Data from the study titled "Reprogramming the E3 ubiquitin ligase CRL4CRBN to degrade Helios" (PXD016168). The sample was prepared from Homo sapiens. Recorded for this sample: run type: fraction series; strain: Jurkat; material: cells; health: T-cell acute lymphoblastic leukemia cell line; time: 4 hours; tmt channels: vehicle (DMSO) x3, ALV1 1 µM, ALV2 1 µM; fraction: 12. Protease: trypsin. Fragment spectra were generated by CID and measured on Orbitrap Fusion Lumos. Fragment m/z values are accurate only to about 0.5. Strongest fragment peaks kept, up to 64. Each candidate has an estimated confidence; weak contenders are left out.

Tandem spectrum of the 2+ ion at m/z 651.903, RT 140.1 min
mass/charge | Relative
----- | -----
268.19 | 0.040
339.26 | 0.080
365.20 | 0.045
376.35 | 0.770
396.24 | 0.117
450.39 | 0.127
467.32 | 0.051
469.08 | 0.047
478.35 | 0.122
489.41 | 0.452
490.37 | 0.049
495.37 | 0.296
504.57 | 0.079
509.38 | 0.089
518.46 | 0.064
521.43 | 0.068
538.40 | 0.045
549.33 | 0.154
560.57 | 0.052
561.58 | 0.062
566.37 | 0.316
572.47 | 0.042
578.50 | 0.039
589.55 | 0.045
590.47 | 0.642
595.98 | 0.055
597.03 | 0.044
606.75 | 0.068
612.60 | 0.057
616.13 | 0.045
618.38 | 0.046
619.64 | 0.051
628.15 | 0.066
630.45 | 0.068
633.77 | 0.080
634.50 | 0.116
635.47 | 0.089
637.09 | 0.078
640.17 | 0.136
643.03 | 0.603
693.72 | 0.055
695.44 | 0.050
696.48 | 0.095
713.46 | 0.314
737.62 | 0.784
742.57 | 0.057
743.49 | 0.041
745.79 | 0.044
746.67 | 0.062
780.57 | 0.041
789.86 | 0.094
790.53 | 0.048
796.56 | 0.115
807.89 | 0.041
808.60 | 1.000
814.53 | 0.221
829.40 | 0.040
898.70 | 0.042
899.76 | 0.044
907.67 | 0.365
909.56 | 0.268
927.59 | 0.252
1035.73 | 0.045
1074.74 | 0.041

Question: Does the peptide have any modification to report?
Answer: Yes, a TMT 6/10/11-plex tag on K10.

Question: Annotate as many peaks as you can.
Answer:
  376.35 y(1) +K(+229.16)
  489.41 y(2) +I
  590.47 y(3) +T
  737.62 y(4) +F
  808.60 y(5) +A
  907.67 y(6) +V
  1035.73 y(7) +Q
  518.46 y(7)²⁺
  268.19 b(3) +GPL
  396.24 b(4) +Q
  495.37 b(5) +V
  566.37 b(6) +A
  713.46 b(7) +F
  814.53 b(8) +T
  927.59 b(9) +I
  572.47 y(3)-H2O
  790.53 y(5)-H2O
  509.38 y(7)-H2O²⁺
  478.35 b(5)-NH3
  549.33 b(6)-NH3
  695.44 b(7)-H2O
  696.48 b(7)-NH3
  796.56 b(8)-H2O
  909.56 b(9)-H2O
  467.32 a(5)
  538.40 a(6)
  643.03 prec-H2O²⁺
  490.37 y(2)+i

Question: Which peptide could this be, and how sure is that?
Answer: GPLQVAFTIK(+229.16) [almost certain]

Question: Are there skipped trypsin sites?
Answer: No missed cleavages.

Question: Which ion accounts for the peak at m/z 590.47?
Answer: The peak at m/z 590.47 is y(3): the last 3 residues (TIK), charge 1+.

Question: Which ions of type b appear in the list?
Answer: b3, b4, b5, b6, b7, b8 and b9.

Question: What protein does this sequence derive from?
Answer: NADPH:adrenodoxin oxidoreductase, mitochondrial (FDXR, P22570), residues 230 to 239.